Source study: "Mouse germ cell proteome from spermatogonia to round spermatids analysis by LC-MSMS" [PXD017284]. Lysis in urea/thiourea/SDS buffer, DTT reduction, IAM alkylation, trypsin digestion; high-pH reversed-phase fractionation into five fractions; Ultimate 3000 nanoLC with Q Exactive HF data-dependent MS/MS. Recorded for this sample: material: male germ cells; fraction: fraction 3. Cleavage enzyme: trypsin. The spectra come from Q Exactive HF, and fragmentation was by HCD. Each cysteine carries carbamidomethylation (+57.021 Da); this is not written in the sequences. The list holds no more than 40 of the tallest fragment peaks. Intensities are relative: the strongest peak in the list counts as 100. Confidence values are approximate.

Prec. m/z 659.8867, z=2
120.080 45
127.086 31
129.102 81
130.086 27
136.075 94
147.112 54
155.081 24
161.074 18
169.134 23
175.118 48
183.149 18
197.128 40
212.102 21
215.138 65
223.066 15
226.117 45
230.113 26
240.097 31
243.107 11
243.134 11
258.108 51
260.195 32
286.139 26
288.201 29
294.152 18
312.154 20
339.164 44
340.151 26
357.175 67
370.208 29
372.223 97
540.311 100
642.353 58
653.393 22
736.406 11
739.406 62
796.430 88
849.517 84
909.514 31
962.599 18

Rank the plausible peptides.
1) QEVLPVLPAPQK (99%)

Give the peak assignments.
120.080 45 unknown
127.086 31 unknown
129.102 81 y1-H2O+
130.086 27 y1-NH3+
136.075 94 unknown
147.112 54 y1+
155.081 24 unknown
161.074 18 unknown
169.134 23 unknown
175.118 48 unknown
183.149 18 unknown
197.128 40 unknown
212.102 21 unknown
215.138 65 unknown
223.066 15 unknown
226.117 45 unknown
230.113 26 a2+
240.097 31 b2-H2O+
243.107 11 unknown
243.134 11 unknown
258.108 51 b2+
260.195 32 unknown
286.139 26 unknown
288.201 29 unknown
294.152 18 unknown
312.154 20 unknown
339.164 44 b3-H2O+
340.151 26 b3-NH3+
357.175 67 b3+
370.208 29 unknown
372.223 97 y3+
540.311 100 y5+
642.353 58 unknown
653.393 22 y6+
736.406 11 unknown
739.406 62 unknown
796.430 88 unknown
849.517 84 y8+
909.514 31 unknown
962.599 18 y9+

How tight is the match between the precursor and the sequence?
Theoretical m/z = 659.8901, thus error = -5.1 ppm.